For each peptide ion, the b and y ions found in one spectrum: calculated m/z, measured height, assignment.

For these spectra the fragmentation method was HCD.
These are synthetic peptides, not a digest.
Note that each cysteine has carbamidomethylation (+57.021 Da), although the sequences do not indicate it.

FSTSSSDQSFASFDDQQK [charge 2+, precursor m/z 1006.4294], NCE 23
147.113  5 = y1
275.171  5 = y2
403.230  19 = y3
423.187  4 = b4
510.219  5 = b5
518.257  23 = y4
633.284  47 = y5
712.278  19 = b7
780.352  49 = y6
838.855  28 = y15 2+
840.337  27 = b8
867.384  100 = y7
889.379  53 = y16 2+
927.369  28 = b9
938.421  100 = y8
1074.438  16 = b10
1085.490  51 = y9
1145.475  27 = b11
1172.522  61 = y10
1232.507  7 = b12
1300.580  31 = y11
1415.607  21 = y12
1494.602  7 = b14
1589.671  15 = y14

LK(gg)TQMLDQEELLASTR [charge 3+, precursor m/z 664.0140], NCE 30
175.119  13 = y1
274.164  2 = y5 2+
276.167  7 = y2
293.171  1 = b4 2+
356.229  13 = b2
358.692  1 = b5 2+
363.199  36 = y3
415.234  6 = b6 2+
434.236  100 = y4
457.277  6 = b3
472.747  8 = b7 2+
523.777  1 = y9 2+
536.776  5 = b8 2+
547.320  92 = y5
585.336  16 = b4
601.298  13 = b9 2+
660.404  59 = y6
665.819  9 = b10 2+
703.353  3 = y12 2+
716.376  38 = b5
789.446  60 = y7
814.422  3 = b13 2+
829.460  23 = b6
908.461  2 = b15 2+
918.489  36 = y8
938.975  1 = y15 2+
944.487  17 = b7
1046.548  9 = y9
1072.546  6 = b8
1161.575  13 = y10
1201.588  4 = b9
1330.631  6 = b10
1443.715  2 = b11

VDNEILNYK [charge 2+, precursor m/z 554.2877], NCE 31
147.113  13 = y1
215.103  51 = b2
310.176  31 = y2
329.146  18 = b3
424.219  62 = y3
447.240  1 = y7 2+
458.188  19 = b4
537.303  92 = y4
571.272  4 = b5
650.387  70 = y5
684.356  1 = b6
779.430  30 = y6
893.473  85 = y7
1008.500  100 = y8

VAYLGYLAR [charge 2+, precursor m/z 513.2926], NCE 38
171.113  25 = b2
175.119  18 = y1
246.156  4 = y2
334.176  30 = b3
359.240  6 = y3
447.260  2 = b4
522.303  10 = y4
579.325  100 = y5
692.409  47 = y6
855.472  38 = y7
926.509  20 = y8

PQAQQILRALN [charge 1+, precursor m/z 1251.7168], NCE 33
226.119  44 = b2
297.156  47 = b3
425.214  75 = b4
473.283  15 = y4
553.273  93 = b5
586.367  18 = y5
666.357  96 = b6
779.441  26 = b7
935.542  96 = b8
1006.579  53 = b9
1119.663  100 = b10

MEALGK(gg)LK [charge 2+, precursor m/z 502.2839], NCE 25
147.113  2 = y1
260.197  1 = y2
261.090  13 = b2
332.127  8 = b3
445.212  1 = b4
502.335  100 = y3
559.356  12 = y4
672.440  7 = y5
743.477  25 = y6
872.520  6 = y7

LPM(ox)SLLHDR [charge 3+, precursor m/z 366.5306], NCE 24
175.119  5 = y1
211.144  1 = b2
214.106  7 = y3 2+
270.648  1 = y4 2+
290.146  5 = y2
370.706  5 = y6 2+
427.205  17 = y3
444.224  17 = y7 2+
445.212  7 = b4
492.750  100 = y8 2+
540.289  9 = y4
558.296  4 = b5
653.373  3 = y5
740.405  12 = y6
887.440  3 = y7

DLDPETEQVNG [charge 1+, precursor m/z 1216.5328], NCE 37
190.082  30 = y2
229.118  100 = b2
289.151  12 = y3
344.145  88 = b3
441.198  45 = b4
570.241  32 = b5
671.288  48 = b6
800.331  47 = b7
928.389  12 = b8

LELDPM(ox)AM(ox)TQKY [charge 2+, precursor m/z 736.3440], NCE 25
182.081  2 = y1
243.134  99 = b2
310.176  14 = y2
356.218  14 = b3
438.235  3 = y3
471.245  43 = b4
501.225  69 = y8 2+
539.282  8 = y4
558.739  9 = y9 2+
568.298  1 = b5
615.281  23 = y10 2+
645.807  2 = b11 2+
679.802  4 = y11 2+
686.318  7 = y5
715.333  4 = b6
757.355  9 = y6
786.370  4 = b7
904.390  4 = y7
933.406  5 = b8
1001.443  100 = y8
1034.453  3 = b9
1116.470  34 = y9
1162.512  7 = b10
1229.554  29 = y10
1358.597  2 = y11

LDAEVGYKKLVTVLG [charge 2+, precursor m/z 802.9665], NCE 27
189.123  31 = y2
229.118  50 = b2
288.192  7 = y3
300.155  63 = b3
389.239  11 = y4
429.198  91 = b4
488.308  2 = y5
528.266  42 = b5
559.316  8 = b10 2+
585.288  12 = b6
588.871  15 = y11 2+
608.850  21 = b11 2+
653.392  9 = y12 2+
659.374  32 = b12 2+
688.911  62 = y13 2+
708.909  93 = b13 2+
729.487  9 = y7
746.424  10 = y14 2+
748.351  11 = b7
765.451  100 = b14 2+
857.582  11 = y8
876.446  4 = b8
1004.541  8 = b9
1020.645  7 = y9
1077.667  34 = y10
1117.625  19 = b10
1176.735  13 = y11
1216.694  34 = b11
1305.778  3 = y12
1317.741  11 = b12
1416.810  6 = b13

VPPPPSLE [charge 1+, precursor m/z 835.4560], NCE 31
197.128  12 = b2
261.145  2 = y2
294.181  7 = b3
391.234  4 = b4
445.229  9 = y4
542.282  65 = y5
639.335  100 = y6
688.403  2 = b7
736.388  68 = y7

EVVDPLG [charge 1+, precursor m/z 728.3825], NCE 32
189.123  7 = y2
229.118  22 = b2
286.176  100 = y3
401.203  20 = y4
443.214  5 = b4
540.266  6 = b5

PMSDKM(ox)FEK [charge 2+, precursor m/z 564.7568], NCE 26
147.113  22 = y1
229.101  42 = b2
316.133  7 = b3
423.224  4 = y3
431.159  11 = b4
450.710  13 = y7 2+
491.704  4 = b8 2+
516.230  27 = y8 2+
559.254  3 = b5
570.259  4 = y4
698.354  15 = y5
706.290  3 = b6
813.381  8 = y6
853.358  2 = b7
900.413  100 = y7
982.401  17 = b8
1031.454  27 = y8